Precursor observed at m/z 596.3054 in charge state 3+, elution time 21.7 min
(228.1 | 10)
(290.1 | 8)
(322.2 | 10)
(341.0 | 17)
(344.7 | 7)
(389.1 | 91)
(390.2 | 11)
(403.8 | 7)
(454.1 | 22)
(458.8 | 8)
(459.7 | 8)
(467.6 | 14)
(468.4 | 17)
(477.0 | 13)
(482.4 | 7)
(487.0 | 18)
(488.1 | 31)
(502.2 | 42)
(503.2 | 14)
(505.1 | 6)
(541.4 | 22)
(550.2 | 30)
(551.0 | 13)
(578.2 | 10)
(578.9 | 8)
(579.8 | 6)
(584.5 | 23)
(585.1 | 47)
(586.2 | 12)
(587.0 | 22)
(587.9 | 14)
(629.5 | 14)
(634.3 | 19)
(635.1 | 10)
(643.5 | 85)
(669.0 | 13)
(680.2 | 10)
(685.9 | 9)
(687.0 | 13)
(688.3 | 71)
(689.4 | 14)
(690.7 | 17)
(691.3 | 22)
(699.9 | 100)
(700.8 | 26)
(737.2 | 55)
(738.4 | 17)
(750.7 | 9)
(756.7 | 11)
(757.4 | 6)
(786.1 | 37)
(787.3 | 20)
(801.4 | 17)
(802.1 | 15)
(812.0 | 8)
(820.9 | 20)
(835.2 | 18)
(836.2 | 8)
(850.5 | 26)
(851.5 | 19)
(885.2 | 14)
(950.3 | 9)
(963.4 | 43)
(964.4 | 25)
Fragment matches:
| m/z | ion |
|---|---|
| 699.9 | b11 2+ |
| 389.1 | y3 |
| 643.5 | b10 2+ |
| 688.3 | y5 |
| 963.4 | y7 |
| 502.2 | y4 |
| 550.2 | b9 2+ |
| 964.4 | y7 isotope |
| 820.9 | b13 2+ |
| 634.3 | b10-H2O 2+ |
| 801.4 | y12 2+ |
| 503.2 | y4 isotope |
| 689.4 | y5 isotope |
| 477.0 | b8 2+ |
| 390.2 | y3 isotope |
| 750.7 | y11 2+ |
| 482.4 | y7 2+ |
| 344.7 | y5 2+ |
| 403.8 | b7-H2O 2+ |
Peptide candidates:
* GQTWHLTQFWLNQK 99%
Modified residues: none
Molecular formula: C84H119N23O21
Calculated monoisotopic mass: 1785.8951 Da
Error: -0.4 ppm
Measured neutral mass: 1785.894 Da

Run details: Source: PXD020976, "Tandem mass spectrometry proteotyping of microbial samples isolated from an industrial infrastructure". Peptides were produced with trypsin as the protease. Instrument: LTQ Orbitrap. Low-resolution MS/MS; allow 0.5 m/z on fragment masses.